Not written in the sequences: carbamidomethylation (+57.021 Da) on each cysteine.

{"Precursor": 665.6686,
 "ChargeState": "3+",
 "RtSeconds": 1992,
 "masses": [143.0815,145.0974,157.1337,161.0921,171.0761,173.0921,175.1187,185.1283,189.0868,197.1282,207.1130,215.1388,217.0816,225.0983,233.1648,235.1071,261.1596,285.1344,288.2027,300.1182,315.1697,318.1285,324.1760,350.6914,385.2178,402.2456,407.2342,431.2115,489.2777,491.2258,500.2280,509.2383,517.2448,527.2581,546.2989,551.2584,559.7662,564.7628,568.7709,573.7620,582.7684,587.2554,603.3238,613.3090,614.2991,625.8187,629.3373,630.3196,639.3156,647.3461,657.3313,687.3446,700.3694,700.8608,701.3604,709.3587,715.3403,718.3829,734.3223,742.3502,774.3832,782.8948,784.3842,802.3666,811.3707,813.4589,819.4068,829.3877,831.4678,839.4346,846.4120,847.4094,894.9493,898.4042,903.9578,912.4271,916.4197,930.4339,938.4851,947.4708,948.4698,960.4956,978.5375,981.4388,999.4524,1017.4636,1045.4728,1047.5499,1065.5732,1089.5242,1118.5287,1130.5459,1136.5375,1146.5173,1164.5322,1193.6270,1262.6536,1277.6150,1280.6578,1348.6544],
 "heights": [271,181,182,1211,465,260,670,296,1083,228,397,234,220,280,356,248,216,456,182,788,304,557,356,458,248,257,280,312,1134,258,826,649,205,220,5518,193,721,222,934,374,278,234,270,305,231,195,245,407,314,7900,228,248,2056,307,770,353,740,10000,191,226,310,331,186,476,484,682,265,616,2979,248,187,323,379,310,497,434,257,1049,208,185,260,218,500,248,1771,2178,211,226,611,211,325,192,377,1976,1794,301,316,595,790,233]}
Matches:
1. TSEIFHSQSFLATGSNLR, probability 99%
Formula: C87H135N25O29
Calculated mass: 1993.9858 Da
Precursor error: -0.9 ppm
From protein: Septin-10 (SEPTIN10, Q9P0V9)
Position in protein: 426-443
Organism: Homo sapiens
Observed mass: 1993.984 Da
Order taken from the database: none
Annotation:
mz,ion
145.10,AT-CO internal
157.13,LA-CO internal
161.09,a2
171.08,b2-H2O
173.09,AT internal
175.12,y1
185.13,LA internal
189.09,b2
207.11,SF-CO internal
217.08,SE internal
225.10,HS internal
233.16,IF-CO internal
235.11,SF internal
261.16,IF internal
285.13,FH internal
288.20,y2
300.12,b3-H2O
315.17,y6-H2O++
318.13,b3
324.18,y6++
350.69,y7-H2O++
385.22,y3-NH3
402.25,y3
407.23,y8-H2O++
431.21,b4
489.28,y4
500.23,b9-H2O++
509.24,b9++
527.26,EIFH internal
546.30,y5
573.76,b10-H2O++
582.77,b10++
629.34,y6-H2O
630.32,y6-NH3
639.32,b11++
647.35,y6
687.34,a6
700.37,y7-H2O
701.36,y7-NH3
709.36,y13++
715.34,b6
718.38,y7
774.38,y14-NH3++
782.89,y14++
802.37,b7
813.46,y8-H2O
831.47,y8
839.43,y15++
894.95,y16-H2O++
903.96,y16++
912.43,b8-H2O
930.43,b8
947.47,y17++
978.54,y9
999.45,b9-H2O
1017.46,b9
1047.55,y10-H2O
1065.57,y10
1136.54,a10
1146.52,b10-H2O
1164.53,b10
1193.63,y11
1262.65,y12-H2O
1277.62,b11
1280.66,y12
1348.65,b12

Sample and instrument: The specimen is from Homo sapiens. The data were collected using HCD fragmentation.